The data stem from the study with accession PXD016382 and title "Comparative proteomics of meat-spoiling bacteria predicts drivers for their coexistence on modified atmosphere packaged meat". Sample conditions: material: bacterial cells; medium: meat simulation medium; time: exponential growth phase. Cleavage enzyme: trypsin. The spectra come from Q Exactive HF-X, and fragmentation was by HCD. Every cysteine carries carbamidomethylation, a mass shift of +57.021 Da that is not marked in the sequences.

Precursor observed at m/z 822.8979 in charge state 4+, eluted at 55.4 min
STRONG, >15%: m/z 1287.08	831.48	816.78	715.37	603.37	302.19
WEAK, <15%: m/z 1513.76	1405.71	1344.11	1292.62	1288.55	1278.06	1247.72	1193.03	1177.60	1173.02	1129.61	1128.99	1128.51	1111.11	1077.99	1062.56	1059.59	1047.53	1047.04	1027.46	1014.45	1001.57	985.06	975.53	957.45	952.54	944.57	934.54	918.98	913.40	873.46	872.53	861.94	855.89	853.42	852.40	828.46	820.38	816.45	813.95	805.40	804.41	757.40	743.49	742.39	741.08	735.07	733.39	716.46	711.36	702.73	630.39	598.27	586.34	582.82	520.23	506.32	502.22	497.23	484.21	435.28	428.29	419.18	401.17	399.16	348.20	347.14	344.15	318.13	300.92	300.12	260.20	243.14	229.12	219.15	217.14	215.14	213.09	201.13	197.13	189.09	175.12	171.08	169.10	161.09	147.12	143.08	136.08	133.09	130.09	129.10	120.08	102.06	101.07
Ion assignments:
y1: 175.12
y3: 435.28
y4: 506.32
y5: 603.37
y5²⁺: 302.19
y6: 716.46
y7: 831.48
y8: 944.57
y9: 1059.59
y18³⁺: 711.36
b2: 189.09
b3: 318.13
b4: 419.18
b5: 520.23
b18²⁺: 1014.45
b21²⁺: 1173.02
b23²⁺: 1287.08
y5-NH3: 586.34
y15-H2O²⁺: 853.42
b2-H2O: 171.08
b3-H2O: 300.12
b4-H2O: 401.17
b5-H2O: 502.22
b23-H2O²⁺: 1278.06
a2: 161.09
PA internal: 169.10
PV internal: 197.13
DL-CO internal: 201.13
DL internal: 229.12
DDL internal: 344.15
imm. E: 102.06
imm. F: 120.08
Likeliest peptide: TSETTPVNETPRHDFEADSDDLDIPAFLR (99%)
Modified residues: none; Theoretical neutral mass: 3287.5218 Da; Backbone bonds with an ion: 14 of 28; Organism: Brochothrix thermosphacta; Order taken from the database: T1-S2, P6-P11, R12-D18, S19-D20, F27-L28